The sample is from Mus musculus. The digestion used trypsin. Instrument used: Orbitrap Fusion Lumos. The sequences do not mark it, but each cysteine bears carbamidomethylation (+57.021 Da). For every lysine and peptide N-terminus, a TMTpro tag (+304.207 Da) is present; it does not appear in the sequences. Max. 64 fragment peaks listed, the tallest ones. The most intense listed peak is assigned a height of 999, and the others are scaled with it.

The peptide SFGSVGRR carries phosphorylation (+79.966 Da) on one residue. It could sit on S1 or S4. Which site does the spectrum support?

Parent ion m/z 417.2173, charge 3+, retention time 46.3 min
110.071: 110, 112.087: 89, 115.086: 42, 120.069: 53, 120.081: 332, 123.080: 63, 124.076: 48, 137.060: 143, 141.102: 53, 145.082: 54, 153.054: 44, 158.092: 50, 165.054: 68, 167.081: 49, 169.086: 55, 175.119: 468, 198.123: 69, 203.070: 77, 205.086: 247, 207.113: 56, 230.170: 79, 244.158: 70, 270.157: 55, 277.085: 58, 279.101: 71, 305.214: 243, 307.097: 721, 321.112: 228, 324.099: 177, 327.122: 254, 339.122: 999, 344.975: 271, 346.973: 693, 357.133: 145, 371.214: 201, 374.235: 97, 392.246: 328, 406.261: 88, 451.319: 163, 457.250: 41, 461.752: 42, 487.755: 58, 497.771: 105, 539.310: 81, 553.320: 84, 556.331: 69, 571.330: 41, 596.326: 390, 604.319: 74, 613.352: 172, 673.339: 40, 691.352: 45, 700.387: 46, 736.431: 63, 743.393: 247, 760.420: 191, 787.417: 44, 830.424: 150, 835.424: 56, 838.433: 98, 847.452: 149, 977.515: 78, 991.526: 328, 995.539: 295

Assigned site S4: SFGS[Phospho]VGRR. Take b(1)+ at 392.246 and b(2)+ at 539.310: this evidence fits S4 and not S1.

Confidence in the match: 0.99
Marked peaks: 175.119 -> y(1)+ | 120.081 -> imm(F) | 392.246 -> b(1)+ | 305.214 -> intact tag | 371.214 -> y(3)-NH3+ | 760.420 -> y(7)-H3PO4+ | 613.352 -> y(6)-H3PO4+ | 112.087 -> imm(R-NH3) | 539.310 -> b(2)+ | 244.158 -> y(4)++ | 556.331 -> y(5)-H3PO4+ | 158.092 -> y(1)-NH3+